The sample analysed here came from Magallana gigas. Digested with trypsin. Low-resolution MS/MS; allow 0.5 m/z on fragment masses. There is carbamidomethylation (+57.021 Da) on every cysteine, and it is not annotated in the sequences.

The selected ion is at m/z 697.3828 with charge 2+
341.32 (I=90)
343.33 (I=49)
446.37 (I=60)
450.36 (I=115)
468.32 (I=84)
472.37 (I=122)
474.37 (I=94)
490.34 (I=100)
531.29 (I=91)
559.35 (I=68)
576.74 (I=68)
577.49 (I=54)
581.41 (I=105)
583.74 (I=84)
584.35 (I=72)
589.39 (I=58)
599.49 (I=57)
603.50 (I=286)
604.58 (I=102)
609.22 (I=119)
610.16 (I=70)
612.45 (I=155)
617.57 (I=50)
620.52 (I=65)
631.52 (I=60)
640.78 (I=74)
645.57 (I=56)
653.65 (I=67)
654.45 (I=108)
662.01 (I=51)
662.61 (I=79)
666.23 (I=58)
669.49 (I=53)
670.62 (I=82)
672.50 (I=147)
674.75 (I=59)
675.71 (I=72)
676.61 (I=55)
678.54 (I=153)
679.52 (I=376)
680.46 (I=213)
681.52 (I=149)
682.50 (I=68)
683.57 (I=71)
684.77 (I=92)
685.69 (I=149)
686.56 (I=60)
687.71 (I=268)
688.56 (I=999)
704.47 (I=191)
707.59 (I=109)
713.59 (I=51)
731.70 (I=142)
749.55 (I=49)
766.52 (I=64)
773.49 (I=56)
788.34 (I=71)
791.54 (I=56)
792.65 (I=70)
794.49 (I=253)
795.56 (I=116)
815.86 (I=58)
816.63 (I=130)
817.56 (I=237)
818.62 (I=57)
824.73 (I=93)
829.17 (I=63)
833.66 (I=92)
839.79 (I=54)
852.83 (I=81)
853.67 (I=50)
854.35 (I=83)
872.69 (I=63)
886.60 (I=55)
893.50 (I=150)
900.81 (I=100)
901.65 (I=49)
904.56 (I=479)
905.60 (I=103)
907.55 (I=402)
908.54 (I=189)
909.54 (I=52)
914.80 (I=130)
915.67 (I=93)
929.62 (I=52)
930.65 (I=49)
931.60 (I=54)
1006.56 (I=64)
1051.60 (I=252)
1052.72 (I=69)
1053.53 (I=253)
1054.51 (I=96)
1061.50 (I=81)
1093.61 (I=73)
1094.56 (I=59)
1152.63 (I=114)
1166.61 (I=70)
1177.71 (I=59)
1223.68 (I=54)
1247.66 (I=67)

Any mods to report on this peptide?
Negative.

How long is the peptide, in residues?
Residues: 13.

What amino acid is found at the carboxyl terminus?
K, lysine.

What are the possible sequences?
GLATFSLTEDVLK
Reliability: 99%

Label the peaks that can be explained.
y3-18 at 341.32, b4 at 343.33, b5-18 at 472.37, y4 at 474.37, b5 at 490.34, b6-18 at 559.35, y5 at 603.50, y5 iso1 at 604.58, y11^2+ at 612.45, b7-18 at 672.50, precursor-18^2+ at 688.56, y6 at 704.47, b8-18 at 773.49, b8 at 791.54, y7 at 817.56, y7 iso1 at 818.62, y8-18 at 886.60, y8 at 904.56, y8 iso1 at 905.60, y9 at 1051.60, y9 iso1 at 1052.72, y10 at 1152.63, y11 at 1223.68, b12 at 1247.66